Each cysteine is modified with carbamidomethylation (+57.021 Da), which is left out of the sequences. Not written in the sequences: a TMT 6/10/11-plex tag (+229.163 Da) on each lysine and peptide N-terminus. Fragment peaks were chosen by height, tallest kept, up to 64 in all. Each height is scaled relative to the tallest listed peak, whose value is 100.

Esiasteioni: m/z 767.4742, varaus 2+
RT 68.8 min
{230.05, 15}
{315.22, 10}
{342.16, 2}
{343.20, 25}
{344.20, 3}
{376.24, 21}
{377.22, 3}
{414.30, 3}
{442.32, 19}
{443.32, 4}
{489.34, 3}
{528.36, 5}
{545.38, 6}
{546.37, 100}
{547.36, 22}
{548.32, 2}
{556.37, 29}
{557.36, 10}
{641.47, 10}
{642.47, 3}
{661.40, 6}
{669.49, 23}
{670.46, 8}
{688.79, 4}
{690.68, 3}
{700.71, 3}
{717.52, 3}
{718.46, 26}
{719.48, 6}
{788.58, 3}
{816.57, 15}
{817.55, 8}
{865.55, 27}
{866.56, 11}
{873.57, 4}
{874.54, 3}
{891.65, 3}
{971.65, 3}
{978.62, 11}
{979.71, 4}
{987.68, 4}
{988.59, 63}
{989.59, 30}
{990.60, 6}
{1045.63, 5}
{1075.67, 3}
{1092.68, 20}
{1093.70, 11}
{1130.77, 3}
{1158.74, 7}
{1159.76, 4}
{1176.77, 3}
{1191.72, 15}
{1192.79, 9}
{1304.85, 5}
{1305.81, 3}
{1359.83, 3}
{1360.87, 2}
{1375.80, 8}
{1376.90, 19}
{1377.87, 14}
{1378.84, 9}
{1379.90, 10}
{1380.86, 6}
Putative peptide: LVNLFGDGLK
Est. probability: 0.99
Modifications: only the fixed ones | Chemical formula: C66[13C]8H122N14[15N]2O18 | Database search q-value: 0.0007
Assigned peaks:
{230.05, 15} (?)
{315.22, 10} (a1)
{342.16, 2} (?)
{343.20, 25} (b1)
{344.20, 3} (?)
{376.24, 21} (y1)
{377.22, 3} (y1+i)
{414.30, 3} (a2)
{442.32, 19} (b2)
{443.32, 4} (b2+i)
{489.34, 3} (y2)
{528.36, 5} (?)
{545.38, 6} (?)
{546.37, 100} (y3)
{547.36, 22} (y3+i)
{548.32, 2} (?)
{556.37, 29} (b3)
{557.36, 10} (b3+i)
{641.47, 10} (a4)
{642.47, 3} (?)
{661.40, 6} (y4)
{669.49, 23} (b4)
{670.46, 8} (b4+i)
{688.79, 4} (?)
{690.68, 3} (?)
{700.71, 3} (?)
{717.52, 3} (?)
{718.46, 26} (y5)
{719.48, 6} (y5+i)
{788.58, 3} (a5)
{816.57, 15} (b5)
{817.55, 8} (b5+i)
{865.55, 27} (y6)
{866.56, 11} (y6+i)
{873.57, 4} (b6)
{874.54, 3} (b6+i)
{891.65, 3} (?)
{971.65, 3} (b7-NH3)
{978.62, 11} (y7)
{979.71, 4} (y7+i)
{987.68, 4} (?)
{988.59, 63} (b7)
{989.59, 30} (b7+i)
{990.60, 6} (?)
{1045.63, 5} (b8)
{1075.67, 3} (y8-NH3)
{1092.68, 20} (y8)
{1093.70, 11} (y8+i)
{1130.77, 3} (a9)
{1158.74, 7} (b9)
{1159.76, 4} (b9+i)
{1176.77, 3} (?)
{1191.72, 15} (y9)
{1192.79, 9} (y9+i)
{1304.85, 5} (?)
{1305.81, 3} (?)
{1359.83, 3} (?)
{1360.87, 2} (?)
{1375.80, 8} (?)
{1376.90, 19} (?)
{1377.87, 14} (?)
{1378.84, 9} (?)
{1379.90, 10} (?)
{1380.86, 6} (?)

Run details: Source organism: Pelagomonas calceolata. Recorded for this sample: strain: CCMP1756; material: cells; medium: Aquil synthetic seawater; mixed conditions: iron replete, deplete and resupply at high and low light, day and night, plus pooled reference; fraction: 3. The proteins underwent trypsin digestion. Recorded with CID fragmentation (instrument: LTQ Orbitrap Velos). Low-resolution MS/MS; allow 0.5 m/z on fragment masses.